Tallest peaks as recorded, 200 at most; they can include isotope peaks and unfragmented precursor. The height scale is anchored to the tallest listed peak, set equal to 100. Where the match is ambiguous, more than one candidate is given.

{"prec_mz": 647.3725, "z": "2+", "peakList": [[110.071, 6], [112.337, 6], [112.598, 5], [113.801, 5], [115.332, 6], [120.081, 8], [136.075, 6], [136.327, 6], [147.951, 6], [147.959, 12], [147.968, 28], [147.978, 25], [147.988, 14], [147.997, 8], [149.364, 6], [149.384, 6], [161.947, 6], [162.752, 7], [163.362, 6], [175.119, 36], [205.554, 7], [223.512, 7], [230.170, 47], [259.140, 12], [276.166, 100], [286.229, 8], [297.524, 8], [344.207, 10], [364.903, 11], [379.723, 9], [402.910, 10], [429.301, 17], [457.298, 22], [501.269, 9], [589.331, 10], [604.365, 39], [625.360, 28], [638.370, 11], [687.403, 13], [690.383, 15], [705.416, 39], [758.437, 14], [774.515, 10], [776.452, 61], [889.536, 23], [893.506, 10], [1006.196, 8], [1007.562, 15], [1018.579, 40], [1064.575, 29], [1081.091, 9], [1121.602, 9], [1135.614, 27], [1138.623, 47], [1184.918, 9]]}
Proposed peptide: [TMT6plex]-GGLFTALETR - firm, 99%
PTMs: a TMT 6/10/11-plex tag on the N-terminus
Precursor mass error: +1.0 ppm
Intensity explained: 56%
Cleavages seen: 8 of 9
Observed mass: 1292.730 Da
Fragment matches: 276.166 y(2), 776.452 b(6), 230.170 cleaved tag, 1018.579 b(8), 705.416 b(5), 604.365 b(4), 175.119 y(1), 889.536 b(7), 457.298 b(3), 429.301 a(3), 690.383 y(6), 1007.562 y(9), 758.437 b(6)-H2O, 687.403 b(5)-H2O, 259.140 y(2)-NH3, 638.370 p-H2O^2+, 589.331 y(5), 501.269 y(4)-NH3, 120.081 immonium F

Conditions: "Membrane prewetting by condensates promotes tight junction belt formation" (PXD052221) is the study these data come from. The sample material stems from Canis lupus familiaris. The digest was prepared with trypsin. Tandem mass spectra were obtained on Orbitrap Fusion Lumos.